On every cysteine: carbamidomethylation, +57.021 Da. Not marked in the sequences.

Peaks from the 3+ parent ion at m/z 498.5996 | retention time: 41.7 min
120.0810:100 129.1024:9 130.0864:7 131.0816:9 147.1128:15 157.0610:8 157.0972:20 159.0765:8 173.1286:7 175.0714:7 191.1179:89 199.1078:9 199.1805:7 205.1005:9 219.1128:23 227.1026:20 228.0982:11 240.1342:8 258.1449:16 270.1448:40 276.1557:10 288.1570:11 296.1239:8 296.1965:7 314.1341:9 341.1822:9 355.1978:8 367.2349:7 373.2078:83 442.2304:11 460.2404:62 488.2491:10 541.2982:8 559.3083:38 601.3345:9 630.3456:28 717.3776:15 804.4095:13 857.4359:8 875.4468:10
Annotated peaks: y1 = 147.11, y2 = 276.16, y3 = 373.21, y4 = 460.24, y5 = 559.31, y6 = 630.35, y7 = 717.38, y8 = 804.41, y9 = 875.45, b2 = 219.11, y1-H2O = 129.10, y1-NH3 = 130.09, y2-H2O = 258.14, y3-H2O = 355.20, y4-H2O = 442.23, y5-H2O = 541.30, y9-H2O = 857.44, b5-H2O = 488.25, b6-H2O = 601.33, a2 = 191.12, int(AS-CO) = 131.08, int(SS-H2O) = 157.06, int(AS) = 159.08, int(SS) = 175.07, int(PE-CO) = 199.11, int(PE) = 227.10, int(SSL-H2O) = 270.14, int(SSL) = 288.16, int(SPE-H2O) = 296.12, int(SPE) = 314.13, Imm-F = 120.08
Match: AFSSLLASSAVSPEK, probability 99%
Elemental formula: C66H108N16O23; Backbone bonds with an ion: 10 of 14; Source protein: Interleukin-4 receptor subunit alpha (IL4R, P24394); Residues: 605-619; Residues whose order the peaks leave open: A1-F2, S3-L6

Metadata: This one is from Homo sapiens. Cleavage enzyme: trypsin. Peptide fragmentation: HCD.